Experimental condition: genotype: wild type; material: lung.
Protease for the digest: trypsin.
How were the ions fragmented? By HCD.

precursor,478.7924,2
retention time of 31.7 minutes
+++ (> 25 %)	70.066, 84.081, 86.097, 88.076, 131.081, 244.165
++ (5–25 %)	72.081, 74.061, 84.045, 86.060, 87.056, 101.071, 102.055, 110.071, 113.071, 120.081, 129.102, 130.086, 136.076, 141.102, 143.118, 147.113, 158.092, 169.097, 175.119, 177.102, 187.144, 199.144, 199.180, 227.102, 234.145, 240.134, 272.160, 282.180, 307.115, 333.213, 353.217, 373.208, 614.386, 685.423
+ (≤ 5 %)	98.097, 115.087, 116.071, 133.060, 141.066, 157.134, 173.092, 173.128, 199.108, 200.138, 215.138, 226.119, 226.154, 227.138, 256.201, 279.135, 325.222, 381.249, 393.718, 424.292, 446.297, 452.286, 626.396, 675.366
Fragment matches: 147.113 (y1) | 234.145 (y2) | 333.213 (y3) | 446.297 (y4) | 614.386 (y6) | 685.423 (y7) | 272.160 (b2) | 129.102 (y1-H2O) | 130.086 (y1-NH3) | 215.138 (y4-NH3²⁺) | 131.081 (a1) | 244.165 (a2) | 141.102 (internal AP-CO) | 169.097 (internal AP) | 240.134 (internal APA) | 282.180 (internal IAP) | 353.217 (internal IAPA) | 381.249 (internal PALV) | 70.066 (immonium P) | 72.081 (immonium V) | 74.061 (immonium T) | 84.081 (immonium K-NH3) | 86.097 (immonium L/I)
Putative peptide: [Carbamidomethyl]-TIAPALVSK [favoured]
Neutral mass: 955.570 Da